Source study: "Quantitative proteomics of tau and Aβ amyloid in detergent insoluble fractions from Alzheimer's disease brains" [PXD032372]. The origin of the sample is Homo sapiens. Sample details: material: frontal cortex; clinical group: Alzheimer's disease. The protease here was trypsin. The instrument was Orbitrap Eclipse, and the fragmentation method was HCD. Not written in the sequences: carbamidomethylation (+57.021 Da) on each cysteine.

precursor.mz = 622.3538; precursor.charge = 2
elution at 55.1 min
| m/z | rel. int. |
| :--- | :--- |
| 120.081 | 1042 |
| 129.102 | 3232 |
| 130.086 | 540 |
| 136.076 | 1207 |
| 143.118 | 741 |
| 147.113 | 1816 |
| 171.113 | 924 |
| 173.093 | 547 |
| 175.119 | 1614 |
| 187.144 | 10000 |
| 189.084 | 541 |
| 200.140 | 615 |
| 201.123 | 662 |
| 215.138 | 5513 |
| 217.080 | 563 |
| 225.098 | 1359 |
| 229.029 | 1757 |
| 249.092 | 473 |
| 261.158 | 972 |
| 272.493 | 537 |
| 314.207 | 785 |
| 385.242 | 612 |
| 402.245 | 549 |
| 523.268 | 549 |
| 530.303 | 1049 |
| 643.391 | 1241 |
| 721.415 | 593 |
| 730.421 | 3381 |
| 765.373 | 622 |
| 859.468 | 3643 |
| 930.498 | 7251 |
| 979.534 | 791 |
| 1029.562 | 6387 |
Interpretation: TIVAESLQQVR
Match confidence: 0.99
Modified residues: none; Molecular formula: C53H94N16O18; Precursor mass error: -0.1 ppm; Matched intensity: 72%; Bond coverage: 8 of 10; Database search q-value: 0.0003; Species: Homo sapiens; Order not shown by the fragments: T1-I2, Q9-V10
Fragment matches:
- int. VA-CO, 143.118
- int. VA, 171.113
- y1, 175.119
- a2, 187.144
- int. SL, 201.123
- b2, 215.138
- int. ES, 217.080
- b3, 314.207
- b4, 385.242
- y3, 402.245
- y4, 530.303
- y5, 643.391
- y6, 730.421
- y7, 859.468
- y8, 930.498
- y9, 1029.562